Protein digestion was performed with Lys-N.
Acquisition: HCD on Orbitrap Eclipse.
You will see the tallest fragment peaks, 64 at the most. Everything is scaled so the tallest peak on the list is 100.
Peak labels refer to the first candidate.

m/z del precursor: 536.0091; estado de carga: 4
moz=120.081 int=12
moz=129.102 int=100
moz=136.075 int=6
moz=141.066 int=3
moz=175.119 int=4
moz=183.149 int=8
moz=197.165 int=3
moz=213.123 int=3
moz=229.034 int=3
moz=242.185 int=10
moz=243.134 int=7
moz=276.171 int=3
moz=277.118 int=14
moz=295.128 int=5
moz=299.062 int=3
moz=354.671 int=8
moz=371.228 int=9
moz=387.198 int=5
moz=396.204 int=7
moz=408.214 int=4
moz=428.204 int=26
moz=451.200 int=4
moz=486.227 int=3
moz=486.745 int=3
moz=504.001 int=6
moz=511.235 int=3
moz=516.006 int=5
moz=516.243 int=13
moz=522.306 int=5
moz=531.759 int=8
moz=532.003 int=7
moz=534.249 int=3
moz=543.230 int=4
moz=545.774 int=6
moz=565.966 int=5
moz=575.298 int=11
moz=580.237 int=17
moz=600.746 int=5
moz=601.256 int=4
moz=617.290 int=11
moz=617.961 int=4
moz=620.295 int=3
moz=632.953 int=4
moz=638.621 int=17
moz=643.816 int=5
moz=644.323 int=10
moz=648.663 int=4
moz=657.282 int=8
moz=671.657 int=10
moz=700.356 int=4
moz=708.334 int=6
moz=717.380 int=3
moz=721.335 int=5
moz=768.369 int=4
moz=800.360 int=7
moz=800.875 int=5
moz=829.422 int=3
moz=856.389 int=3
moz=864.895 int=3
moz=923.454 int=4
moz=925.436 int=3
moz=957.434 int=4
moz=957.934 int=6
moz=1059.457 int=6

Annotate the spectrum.
y1 +R (175.119), y3 +M(ox)E (451.200), y4 +E (580.237), y5 +K (708.334), y5²⁺ (354.671), y6²⁺ +F (428.204), y8²⁺ +DD (543.230), y9²⁺ +D (600.746), y10²⁺ +L (657.282), y11²⁺ +K (721.335), y13²⁺ +GT (800.360), y14²⁺ +E (864.895), y17²⁺ +GGA (957.434), y17³⁺ (638.621), y18³⁺ +V (671.657), b8 (700.356), b13²⁺ (643.816), y3-CH4SO (387.198), y4-CH4SO (516.243), y6-CH4SO²⁺ (396.204), y8-CH4SO²⁺ (511.235), y13-CH4SO²⁺ (768.369), y14-NH3²⁺ (856.389), y17-CH4SO²⁺ (925.436), precursor-NH3⁴⁺ (531.759), imm(F) (120.081), y17²⁺+i (957.934)

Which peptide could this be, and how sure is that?
* KVGGAEGTKLDDDFKEM(ox)ER (0.99)

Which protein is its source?
Endophilin-A1 (SH3GL2, Q99962), residues 20 to 38.

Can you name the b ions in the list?
b8 and b13.

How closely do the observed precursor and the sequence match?
The error is -1.6 ppm relative to the theoretical m/z of 536.0099.

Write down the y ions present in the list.
y1, y3, y4, y5, y6, y8, y9, y10, y11, y13, y14, y17 and y18.